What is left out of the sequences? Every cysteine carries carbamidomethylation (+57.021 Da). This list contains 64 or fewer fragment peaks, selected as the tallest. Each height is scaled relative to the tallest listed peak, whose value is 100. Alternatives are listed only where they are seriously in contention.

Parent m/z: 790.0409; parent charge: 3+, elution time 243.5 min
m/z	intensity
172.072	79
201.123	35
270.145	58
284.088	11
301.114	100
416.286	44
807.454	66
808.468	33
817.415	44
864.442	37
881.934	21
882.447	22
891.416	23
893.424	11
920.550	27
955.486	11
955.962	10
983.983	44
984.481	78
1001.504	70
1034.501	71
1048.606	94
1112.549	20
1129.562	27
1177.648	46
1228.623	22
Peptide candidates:
  NGETGFEYELVQHFADDLGVK - very high, 99%
Modifications: none
Molecular formula: C106H154N26O36
Explained intensity: 59%
Bonds covered: 10 of 20
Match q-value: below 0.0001
Species: Pseudomonas putida
Precursor neutral mass: 2367.101 Da
Residues whose order the peaks leave open: N1-G2, G5-F6, Y8-L10, F14-D17, L18-K21
Peak annotations: 172.072 = b2, 284.088 = b3-NH3, 301.114 = b3, 416.286 = y4, 817.415 = y14²⁺, 864.442 = y8, 881.934 = y15²⁺, 983.983 = y17²⁺, 984.481 = y9-NH3, 1001.504 = y9, 1034.501 = y18²⁺, 1129.562 = y10, 1228.623 = y11
Apparently also in the isolation window: ISSLEGALGTLLFEK, 2+, precursor 789.44. Ions: 201.123 = b2, 807.454 = y7, 920.550 = y8, 1048.606 = y10, 1177.648 = y11

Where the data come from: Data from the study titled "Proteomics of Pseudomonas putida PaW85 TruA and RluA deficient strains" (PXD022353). Source species: Pseudomonas putida KT2440. Sample conditions: strain: PaW85 (KT2440 isogenic); material: whole cells; genotype: wild type; medium: M9 glucose + casamino acids; time: mid-log phase. Proteolysis: trypsin. Spectra were acquired on LTQ Orbitrap XL.